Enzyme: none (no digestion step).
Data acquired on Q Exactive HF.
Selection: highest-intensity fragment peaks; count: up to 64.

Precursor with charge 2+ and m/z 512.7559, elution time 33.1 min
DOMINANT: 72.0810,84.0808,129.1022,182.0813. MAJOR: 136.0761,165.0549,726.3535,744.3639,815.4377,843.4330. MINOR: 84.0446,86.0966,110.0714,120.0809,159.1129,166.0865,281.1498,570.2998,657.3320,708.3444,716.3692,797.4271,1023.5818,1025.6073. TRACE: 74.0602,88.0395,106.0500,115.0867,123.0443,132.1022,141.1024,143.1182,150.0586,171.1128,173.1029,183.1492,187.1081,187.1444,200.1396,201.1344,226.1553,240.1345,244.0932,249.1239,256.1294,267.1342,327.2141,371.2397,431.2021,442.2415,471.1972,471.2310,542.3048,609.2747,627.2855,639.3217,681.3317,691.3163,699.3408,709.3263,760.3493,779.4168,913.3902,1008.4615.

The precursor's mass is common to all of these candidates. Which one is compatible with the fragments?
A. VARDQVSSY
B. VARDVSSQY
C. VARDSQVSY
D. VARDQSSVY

It is D, VARDQSSVY. Matching the b and y ions to the spectrum gives 6 for A, 5 for B, 6 for C and 9 for D.

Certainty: near certain, 99%
Peak annotations: 72.0810: V immonium; 84.0446: Q-NH3 immonium; 88.0395: D immonium; 136.0761: Y immonium; 143.1182: a2; 159.1129: internal SV-CO; 171.1128: b2; 182.0813: y1; 187.1081: internal SV; 244.0932: internal DQ; 281.1498: y2; 327.2141: b3; 442.2415: b4; 471.2310: internal ARDQ; 542.3048: a5; 570.2998: b5; 639.3217: b6-H2O; 657.3320: b6; 716.3692: a7; 726.3535: b7-H2O; 744.3639: b7; 815.4377: a8; 843.4330: b8